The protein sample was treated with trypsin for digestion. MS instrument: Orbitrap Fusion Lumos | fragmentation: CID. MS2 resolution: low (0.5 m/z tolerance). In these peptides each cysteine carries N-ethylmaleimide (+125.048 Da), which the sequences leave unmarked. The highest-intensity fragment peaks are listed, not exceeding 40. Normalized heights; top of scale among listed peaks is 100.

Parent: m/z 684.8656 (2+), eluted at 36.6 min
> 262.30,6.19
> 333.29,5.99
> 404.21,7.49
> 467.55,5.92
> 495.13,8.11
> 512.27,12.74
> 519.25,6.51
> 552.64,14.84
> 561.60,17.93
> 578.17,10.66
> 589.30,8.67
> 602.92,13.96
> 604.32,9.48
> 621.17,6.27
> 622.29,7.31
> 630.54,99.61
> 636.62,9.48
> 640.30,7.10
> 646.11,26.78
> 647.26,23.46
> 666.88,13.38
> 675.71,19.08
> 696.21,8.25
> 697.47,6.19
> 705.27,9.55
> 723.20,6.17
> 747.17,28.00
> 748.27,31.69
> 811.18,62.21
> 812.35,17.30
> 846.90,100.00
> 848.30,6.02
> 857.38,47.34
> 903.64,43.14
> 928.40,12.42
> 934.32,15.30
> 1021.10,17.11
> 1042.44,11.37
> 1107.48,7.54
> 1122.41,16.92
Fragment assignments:
m/z 519.25: y5
m/z 647.26: y6 +Q
m/z 857.38: y8 +PL
m/z 928.40: y9 +A
m/z 1042.44: y10 +N
m/z 578.17: y11++ +L
m/z 512.27: b5
m/z 1107.48: b11
m/z 495.13: b5-NH3
m/z 705.27: b7-NH3
m/z 675.71: precursor-H2O++
Assignment: VNLNAPLQAGESR 99%
Modifications: none; Molecular formula: C57H97N19O20; Explained intensity: 21%; Bond coverage: 7 of 12; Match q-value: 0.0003; Measured neutral mass: 1367.717 Da; Order not shown by the fragments: V1-N2, P6-L7, A9-E11, S12-R13